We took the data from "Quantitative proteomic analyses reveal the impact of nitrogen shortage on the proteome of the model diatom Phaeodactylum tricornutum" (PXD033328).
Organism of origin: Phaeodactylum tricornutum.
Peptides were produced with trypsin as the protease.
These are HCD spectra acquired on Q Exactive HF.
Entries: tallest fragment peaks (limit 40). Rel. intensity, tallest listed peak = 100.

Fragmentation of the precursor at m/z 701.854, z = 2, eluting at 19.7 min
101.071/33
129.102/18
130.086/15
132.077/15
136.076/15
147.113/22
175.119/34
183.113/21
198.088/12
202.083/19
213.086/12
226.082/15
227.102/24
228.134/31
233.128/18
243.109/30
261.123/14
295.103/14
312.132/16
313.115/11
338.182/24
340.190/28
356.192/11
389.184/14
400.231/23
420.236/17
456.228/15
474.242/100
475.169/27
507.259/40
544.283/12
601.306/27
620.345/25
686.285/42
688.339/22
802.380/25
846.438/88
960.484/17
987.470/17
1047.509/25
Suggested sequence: INQSNPEIC(cam)TVK
Posterior probability: 99%
Modifications: carbamidomethylation on C9 | Elemental formula: C58H99N17O21S | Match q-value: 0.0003 | Measured neutral mass: 1401.693 Da | Residues whose order the peaks leave open: I1-N2, P6-E7, C9-V11
What each peak is:
101.071,imm Q
129.102,y1-18
130.086,y1-17
147.113,y1
228.134,b2
338.182,b3-18
356.192,b3
507.259,y4
620.345,y5
846.438,y7
960.484,y8
1047.509,y9